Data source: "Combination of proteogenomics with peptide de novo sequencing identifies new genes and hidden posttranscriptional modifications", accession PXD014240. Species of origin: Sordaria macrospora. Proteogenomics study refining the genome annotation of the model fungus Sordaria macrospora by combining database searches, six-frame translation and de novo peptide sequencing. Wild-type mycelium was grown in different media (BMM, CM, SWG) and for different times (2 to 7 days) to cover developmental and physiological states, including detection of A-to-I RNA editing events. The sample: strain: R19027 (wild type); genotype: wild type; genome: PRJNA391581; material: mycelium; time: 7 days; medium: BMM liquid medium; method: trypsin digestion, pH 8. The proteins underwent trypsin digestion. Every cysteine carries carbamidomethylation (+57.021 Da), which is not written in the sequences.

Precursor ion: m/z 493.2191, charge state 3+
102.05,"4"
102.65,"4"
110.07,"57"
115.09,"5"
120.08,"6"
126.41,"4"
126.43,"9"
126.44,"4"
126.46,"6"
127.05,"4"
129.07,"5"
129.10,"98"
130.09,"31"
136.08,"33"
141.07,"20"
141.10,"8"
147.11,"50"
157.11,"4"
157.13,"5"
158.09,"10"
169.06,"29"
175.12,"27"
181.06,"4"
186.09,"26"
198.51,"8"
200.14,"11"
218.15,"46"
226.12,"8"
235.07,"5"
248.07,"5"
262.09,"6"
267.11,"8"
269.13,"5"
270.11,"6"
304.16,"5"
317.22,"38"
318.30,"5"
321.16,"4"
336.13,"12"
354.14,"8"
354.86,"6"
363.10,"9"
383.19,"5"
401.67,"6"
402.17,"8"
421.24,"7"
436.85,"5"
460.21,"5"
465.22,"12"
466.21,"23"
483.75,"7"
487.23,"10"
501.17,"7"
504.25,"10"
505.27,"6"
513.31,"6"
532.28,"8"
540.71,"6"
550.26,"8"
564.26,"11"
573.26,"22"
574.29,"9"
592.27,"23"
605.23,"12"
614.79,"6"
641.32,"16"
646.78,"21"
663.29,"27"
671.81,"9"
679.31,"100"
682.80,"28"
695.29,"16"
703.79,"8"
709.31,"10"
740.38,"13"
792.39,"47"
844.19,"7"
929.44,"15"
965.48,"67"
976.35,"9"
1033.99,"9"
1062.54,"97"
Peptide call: ANM[+15.9949]SEHISCDVAK, high, 99%
PTMs: oxidation on M3
Elemental formula: C58H96N18O23S2
Precursor error: +1.2 ppm
Protein: Pyruvate decarboxylase (SMACR_03488, A0A8S8ZJ11)
Taxon: Sordaria macrospora
Order not shown by the fragments: S4-E5, C9-D10
Fragment matches:
ion	m/z
imm(E)	102.05
imm(H)	110.07
y1-H2O	129.10
y1-NH3	130.09
y1	147.11
a2	158.09
b2-NH3	169.06
b2	186.09
y2-H2O	200.14
y2	218.15
internal-M[+15.9949]S	235.07
internal-SC	248.07
internal-NM[+15.9949]	262.09
internal-EH	267.11
y3	317.22
internal-SEH-H2O	336.13
internal-SEH	354.14
internal-SCD	363.10
y8^2	465.22
internal-M[+15.9949]SEH	501.17
y10-H2O^2	564.26
y10^2	573.26
y5	592.27
y11^2	646.78
y12-CH4SO^2	671.81
y6	679.31
y12-NH3^2	695.29
y12^2	703.79
y7	792.39
y8	929.44